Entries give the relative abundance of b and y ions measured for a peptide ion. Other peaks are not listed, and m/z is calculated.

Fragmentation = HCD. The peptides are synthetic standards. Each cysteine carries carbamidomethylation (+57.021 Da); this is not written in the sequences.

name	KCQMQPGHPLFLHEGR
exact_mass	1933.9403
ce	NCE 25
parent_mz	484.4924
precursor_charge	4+
968.531(19) y8
967.424(2) b8
871.478(4) y7
830.365(10) b7
759.885(10) y13++
758.394(12) y6
719.360(16) b12++
694.365(3) y12++
676.291(16) b5
662.818(12) b11++
630.336(100) y11++
611.326(9) y5
602.956(30) y15+++
589.284(7) b10++
581.809(11) y10++
568.610(1) b14+++
553.299(15) y9++
549.612(2) y14+++
548.232(24) b4
525.595(8) b13+++
498.242(21) y4
484.215(21) b8++
436.243(4) y7++
420.560(32) y11+++
417.191(11) b3
415.686(1) b7++
379.701(4) y6++
369.202(10) y9+++
361.183(24) y3
338.649(8) b5++
323.515(4) y8+++
289.133(4) b2
249.625(14) y4++
232.140(7) y2
175.119(1) y1
//

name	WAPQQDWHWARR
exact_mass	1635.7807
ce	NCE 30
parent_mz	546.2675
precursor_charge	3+
911.475(3) y6
725.858(18) y11++
690.339(100) y10++
641.813(13) y9++
577.784(8) y8++
513.754(2) y7++
456.241(16) y6++
355.176(2) b3
294.672(1) y4++
258.124(7) b2
175.119(7) y1
//

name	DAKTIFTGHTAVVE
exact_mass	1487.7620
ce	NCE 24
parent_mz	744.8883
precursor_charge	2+
1242.648(9) b12
1174.610(12) y11
1143.579(5) b11
1073.563(9) y10
1072.542(3) b10
971.495(5) b9
960.479(15) y9
813.410(12) y8
777.414(3) b7
712.362(8) y7
687.375(9) y13++
676.366(7) b6
671.362(70) b13++
655.341(2) y6
651.856(10) y12++
621.828(100) b12++
572.293(35) b11++
537.285(3) y10++
536.775(7) b10++
529.298(14) b5
518.282(2) y5
486.251(2) b9++
417.234(3) y4
416.214(11) b4
346.197(4) y3
315.166(8) b3
247.129(23) y2
187.071(1) b2
148.060(7) y1
//

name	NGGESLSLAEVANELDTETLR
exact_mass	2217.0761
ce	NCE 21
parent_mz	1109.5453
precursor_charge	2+
1773.923(5) y16
1660.839(30) y15
1599.750(7) b16
1573.807(18) y14
1484.723(11) b15
1460.723(64) y13
1389.686(49) y12
1371.639(14) b14
1260.643(48) y11
1242.596(7) b13
1161.575(100) y10
1128.553(27) b12
1090.537(56) y9
1057.516(50) b11
1052.524(4) y20++
1024.013(6) y19++
976.495(17) y8
958.448(35) b10
930.981(4) y17++
847.452(28) y7
829.405(28) b9
758.368(16) b8
734.368(42) y6
645.284(19) b7
619.341(28) y5
558.252(23) b6
518.293(9) y4
445.168(8) b5
389.251(23) y3
358.136(11) b4
288.203(6) y2
229.093(2) b3
175.119(23) y1
//

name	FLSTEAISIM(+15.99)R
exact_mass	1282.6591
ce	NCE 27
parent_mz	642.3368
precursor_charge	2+
1136.598(4) y10
1023.514(100) y9
936.482(25) y8
849.435(1) b8
835.434(25) y7
762.403(2) b7
706.392(44) y6
649.319(5) b6
635.354(32) y5
578.282(3) b5
568.803(1) y10++
522.270(48) y4
512.261(2) y9++
468.745(2) y8++
449.239(1) b4
435.238(7) y3
418.221(1) y7++
348.192(13) b3
322.154(6) y2
318.181(1) y5++
261.160(52) b2
175.119(4) y1
//

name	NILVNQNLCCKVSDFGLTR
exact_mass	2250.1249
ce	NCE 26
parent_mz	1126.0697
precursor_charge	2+
1811.853(10) y15
1658.799(26) b14
1569.751(10) y13
1456.740(31) b12
1455.708(17) y12
1342.624(30) y11
1182.594(10) y10
1069.546(9) b9
1069.048(6) y18++
1022.563(9) y9
1012.506(89) y17++
955.964(61) y16++
909.515(10) b8
906.430(48) y15++
894.468(32) y8
849.409(10) y14++
796.431(19) b7
795.400(63) y7
708.367(9) y6
682.388(7) b6
593.341(100) y5
446.272(18) y4
440.287(29) b4
341.218(61) b3
276.167(7) y2
228.134(36) b2
175.119(17) y1
//

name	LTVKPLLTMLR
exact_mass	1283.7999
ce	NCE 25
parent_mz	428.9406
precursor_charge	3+
971.607(4) y8
866.571(2) b8
843.512(83) y7
765.523(12) b7
746.459(4) y6
652.439(45) b6
633.375(17) y5
586.365(57) y10++
539.355(3) b5
535.841(15) y9++
520.291(100) y4
486.307(31) y8++
442.302(2) b4
433.789(2) b8++
422.260(24) y7++
419.243(39) y3
383.265(2) b7++
326.723(3) b6++
317.191(2) y5++
314.207(1) b3
288.203(18) y2
270.181(1) b5++
260.649(11) y4++
215.139(25) b2
210.125(2) y3++
175.119(6) y1
//

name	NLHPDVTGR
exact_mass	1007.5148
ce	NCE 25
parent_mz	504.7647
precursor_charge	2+
834.410(1) b8
781.395(10) y7
777.389(1) b7
676.341(1) b6
644.336(82) y6
577.273(1) b5
547.283(3) y5
462.246(1) b4
447.743(5) y8++
432.257(6) y4
391.201(100) y7++
389.198(1) b7++
365.193(58) b3
333.188(1) y3
322.672(4) y6++
232.140(1) y2
228.134(4) b2
175.119(1) y1
//

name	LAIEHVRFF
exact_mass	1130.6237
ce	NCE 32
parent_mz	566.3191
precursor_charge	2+
1018.547(22) y8
947.510(54) y7
834.426(100) y6
819.484(4) b7
705.383(95) y5
663.382(5) b6
568.324(45) y4
509.777(53) y8++
483.780(7) b8++
474.259(56) y7++
427.255(4) b4
417.716(20) y6++
410.245(11) b7++
353.195(44) y5++
313.155(6) y2
298.213(10) b3
185.128(46) b2
166.086(17) y1
//

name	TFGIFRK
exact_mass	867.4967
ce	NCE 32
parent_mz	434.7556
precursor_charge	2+
767.456(9) y6
722.398(1) b6
620.388(100) y5
563.366(8) y4
450.282(13) y3
384.232(12) y6++
361.703(1) b6++
310.698(4) y5++
306.145(6) b3
303.214(2) y2
282.187(1) y4++
249.123(10) b2
147.113(1) y1
//

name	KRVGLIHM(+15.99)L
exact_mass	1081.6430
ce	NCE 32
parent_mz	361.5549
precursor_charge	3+
667.461(67) b6
554.377(46) b5
529.280(20) y4
476.281(9) b8++
441.293(20) b4
416.196(53) y3
402.764(100) b7++
334.234(12) b6++
285.203(15) b2
279.137(44) y2
277.692(7) b5++
132.102(49) y1
//